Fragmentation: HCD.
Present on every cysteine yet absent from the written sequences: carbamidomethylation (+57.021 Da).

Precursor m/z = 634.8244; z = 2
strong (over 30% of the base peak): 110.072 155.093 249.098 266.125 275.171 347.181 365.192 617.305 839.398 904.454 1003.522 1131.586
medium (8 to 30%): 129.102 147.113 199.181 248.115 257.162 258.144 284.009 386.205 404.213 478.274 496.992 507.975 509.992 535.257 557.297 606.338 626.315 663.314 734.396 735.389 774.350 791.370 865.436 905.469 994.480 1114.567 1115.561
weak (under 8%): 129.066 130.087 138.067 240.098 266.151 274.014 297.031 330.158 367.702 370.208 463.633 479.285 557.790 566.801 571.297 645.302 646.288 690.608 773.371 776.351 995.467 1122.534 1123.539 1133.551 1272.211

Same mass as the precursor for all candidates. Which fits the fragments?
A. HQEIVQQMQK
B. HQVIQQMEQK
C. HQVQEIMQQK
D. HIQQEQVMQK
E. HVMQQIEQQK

The answer is B.

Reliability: secure, 99%
Assigned peaks:
110.072: H immonium
129.102: y(1)-H2O
130.087: y(1)-NH3
147.113: y(1)
248.115: b(2)-H2O
249.098: b(2)-NH3
257.162: y(2)-H2O
258.144: y(2)-NH3
266.125: b(2)
275.171: y(2)
347.181: b(3)-H2O
365.192: b(3)
367.702: b(6)^2
370.208: int IQQ
386.205: y(3)-H2O
404.213: y(3)
478.274: b(4)
535.257: y(4)
557.297: y(9)-H2O^2
557.790: y(9)-NH3^2
606.338: b(5)
626.315: precursor-NH3^2
645.302: y(5)-H2O
646.288: y(5)-NH3
663.314: y(5)
734.396: b(6)
773.371: y(6)-H2O
774.350: y(6)-NH3
791.370: y(6)
865.436: b(7)
904.454: y(7)
994.480: b(8)
1003.522: y(8)
1114.567: y(9)-NH3
1122.534: b(9)
1123.539: b(9) M+1
1131.586: y(9)